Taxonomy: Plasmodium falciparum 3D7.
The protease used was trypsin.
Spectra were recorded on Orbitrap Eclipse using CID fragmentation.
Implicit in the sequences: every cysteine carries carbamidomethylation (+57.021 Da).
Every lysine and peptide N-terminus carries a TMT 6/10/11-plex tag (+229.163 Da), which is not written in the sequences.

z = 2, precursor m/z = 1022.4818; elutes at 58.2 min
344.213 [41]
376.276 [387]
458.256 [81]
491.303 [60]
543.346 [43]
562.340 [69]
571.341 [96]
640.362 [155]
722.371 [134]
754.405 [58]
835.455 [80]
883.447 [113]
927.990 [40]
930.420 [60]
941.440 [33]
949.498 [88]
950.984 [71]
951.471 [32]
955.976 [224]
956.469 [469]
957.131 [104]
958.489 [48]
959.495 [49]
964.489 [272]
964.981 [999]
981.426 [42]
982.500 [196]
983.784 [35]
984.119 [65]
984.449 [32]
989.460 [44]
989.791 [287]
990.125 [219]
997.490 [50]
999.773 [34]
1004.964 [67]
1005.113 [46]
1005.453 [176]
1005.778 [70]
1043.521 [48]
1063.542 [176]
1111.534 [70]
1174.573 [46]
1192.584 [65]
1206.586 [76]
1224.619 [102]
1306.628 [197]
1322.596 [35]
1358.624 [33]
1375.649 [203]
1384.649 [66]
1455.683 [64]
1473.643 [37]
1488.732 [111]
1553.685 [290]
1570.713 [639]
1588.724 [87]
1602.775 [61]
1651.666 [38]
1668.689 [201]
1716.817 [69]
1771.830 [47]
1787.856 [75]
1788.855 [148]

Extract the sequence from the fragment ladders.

The 2+ precursor at m/z 1022.4818 corresponds to a neutral mass of 2042.949 Da.

y series, C-terminal residue first, counted from water plus a proton (19.018):
y1 376.276: +357.258 = K(+229.16)
y2 491.303: +115.027 = D
y3 562.340: +71.037 = A
y4 722.371: +160.031 = C(+57.02)
y5 835.455: +113.084 = L/I
y6 949.498: +114.043 = N
y7 1063.542: +114.044 = N
y8 1192.584: +129.042 = E
y9 1306.628: +114.044 = N
Remainder from the last y ion to MH+: 737.33 = a stretch of undetermined residues

b series, N-terminal end first, starting from the mass of a proton (1.007):
b1 344.213: +343.206 = N with the terminal +229.16
b2 458.256: +114.043 = N
b3 571.341: +113.085 = L/I
b ion 981.426: +410.085 = a stretch of undetermined residues
b ion 1322.596: +341.170 = a stretch of undetermined residues
b ion 1668.689: +346.093 = a gap (could be C(+57.02) + W, in either order)
Last b ion to whole peptide (MH+, less water): 357.26 = K(+229.16)

b 571.341 plus y 1306.628 differs from the neutral mass plus two protons by 166.99 = S(+79.97)

Sequence matched: NNLS[+79.9663]NENNLCADK (theoretical mass 2042.950 Da). The mass differences alone cannot distinguish L from I.

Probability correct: 99%
Annotated peaks: 1570.713 -> b12-H3PO4, 376.276 -> y1, 1375.649 -> y10-H3PO4, 1668.689 -> b12, 1306.628 -> y9, 1063.542 -> y7, 640.362 -> b4-H3PO4, 722.371 -> y4, 883.447 -> b6-H3PO4, 1488.732 -> y11-H3PO4, 1224.619 -> b9-H3PO4, 571.341 -> b3, 949.498 -> y6, 458.256 -> b2, 835.455 -> y5, 1111.534 -> b8-H3PO4, 562.340 -> y3, 1384.649 -> b10-H3PO4, 1192.584 -> y8, 1455.683 -> b11-H3PO4, 1602.775 -> y12-H3PO4, 491.303 -> y2, 754.405 -> b5-H3PO4, 997.490 -> b7-H3PO4, 1174.573 -> y8-H2O, 543.346 -> a3, 981.426 -> b6, 344.213 -> b1, 1651.666 -> b12-NH3, 1322.596 -> b9